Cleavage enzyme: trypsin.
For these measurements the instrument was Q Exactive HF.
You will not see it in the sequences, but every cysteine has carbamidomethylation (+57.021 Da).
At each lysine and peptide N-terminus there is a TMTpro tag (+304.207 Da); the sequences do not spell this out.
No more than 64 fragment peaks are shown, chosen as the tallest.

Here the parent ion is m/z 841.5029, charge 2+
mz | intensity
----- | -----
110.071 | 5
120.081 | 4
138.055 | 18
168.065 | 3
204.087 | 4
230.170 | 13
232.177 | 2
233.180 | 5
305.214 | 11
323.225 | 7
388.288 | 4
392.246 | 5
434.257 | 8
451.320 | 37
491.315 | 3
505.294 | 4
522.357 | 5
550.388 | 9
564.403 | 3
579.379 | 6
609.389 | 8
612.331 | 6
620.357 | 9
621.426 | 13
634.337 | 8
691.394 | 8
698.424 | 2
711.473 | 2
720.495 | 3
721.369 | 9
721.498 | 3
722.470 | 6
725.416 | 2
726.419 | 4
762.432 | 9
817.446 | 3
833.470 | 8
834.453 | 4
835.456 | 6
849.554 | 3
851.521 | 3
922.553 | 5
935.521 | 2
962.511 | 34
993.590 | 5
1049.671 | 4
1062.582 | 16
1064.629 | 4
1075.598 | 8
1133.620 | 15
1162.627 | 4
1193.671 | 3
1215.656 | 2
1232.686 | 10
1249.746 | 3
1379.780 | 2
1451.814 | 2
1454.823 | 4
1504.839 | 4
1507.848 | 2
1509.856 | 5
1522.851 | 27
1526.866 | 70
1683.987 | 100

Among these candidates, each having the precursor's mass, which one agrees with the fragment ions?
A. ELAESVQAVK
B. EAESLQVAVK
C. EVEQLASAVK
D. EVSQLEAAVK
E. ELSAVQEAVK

Answer: B, EAESLQVAVK. Matches among the b and y ions: 6 for A, 10 for B, 4 for C, 5 for D and 4 for E.

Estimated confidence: 99%
Fragment ions: 451.32 is y1; 962.51 is b6; 621.43 is y3; 305.21 is cleaved tag; 721.37 is b4; 550.39 is y2; 434.26 is b1; 634.34 is b3; 505.29 is b2; 834.45 is b5; 720.50 is y4